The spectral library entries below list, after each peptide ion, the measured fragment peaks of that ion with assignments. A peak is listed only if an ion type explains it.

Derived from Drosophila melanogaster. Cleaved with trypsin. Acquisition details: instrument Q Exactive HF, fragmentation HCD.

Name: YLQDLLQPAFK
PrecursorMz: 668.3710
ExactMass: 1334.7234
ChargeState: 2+
ms2:
  101.071: 22  # immonium Q
  120.081: 14  # immonium F
  129.103: 10  # y_1-18
  130.087: 8  # y_1-17
  136.076: 70  # immonium Y
  147.113: 18  # y_1
  169.098: 9  # int(PA)
  201.124: 7  # int(DL-28)
  216.098: 6  # int(QD-28)
  226.119: 5  # int(QP)
  229.121: 6  # int(DL)
  242.150: 8  # int(LQ)
  244.094: 13  # int(QD)
  249.161: 67  # a_2
  277.155: 19  # b_2
  294.182: 16  # y_2
  316.169: 7  # int(PAF)
  357.180: 11  # int(LQD)
  365.219: 5  # y_3
  405.215: 4  # b_3
  462.272: 100  # y_4
  470.263: 7  # int(LQDL)
  520.240: 9  # b_4
  521.294: 17  # y_9-18^2
  573.301: 21  # y_5-17
  590.331: 13  # y_5
  703.418: 23  # y_6
  816.502: 14  # y_7
  931.530: 41  # y_8
  1041.581: 6  # y_9-18
  1042.564: 17  # b_9
  1059.586: 24  # y_9
  1172.677: 4  # y_10
Confidence: 0.99

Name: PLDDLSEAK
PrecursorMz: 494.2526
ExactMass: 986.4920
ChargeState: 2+
ms2:
  70.066: 100  # immonium P
  84.045: 2  # immonium E-18
  84.082: 9  # immonium K-17
  86.097: 30  # immonium L/I
  102.056: 4  # immonium E
  129.103: 13  # y_1-18
  130.087: 9  # y_1-17
  147.113: 15  # y_1
  183.150: 63  # a_2
  200.139: 3  # y_2-18
  201.123: 2  # y_2-17
  211.144: 16  # b_2
  218.151: 20  # y_2
  288.119: 4  # int(SEA)
  316.150: 3  # int(DLS)
  326.173: 11  # b_3
  329.186: 5  # y_3-18
  344.147: 7  # int(LDD)
  347.192: 3  # y_3
  423.184: 2  # b_4-18
  431.180: 2  # int(DDLS)
  434.228: 11  # y_4
  441.200: 14  # b_4
  526.291: 3  # a_5
  547.310: 15  # y_5
  554.282: 3  # b_5
  662.339: 11  # y_6
  759.358: 3  # y_7-18
  777.365: 49  # y_7
  872.430: 2  # y_8-18
  890.448: 33  # y_8
Confidence: 0.99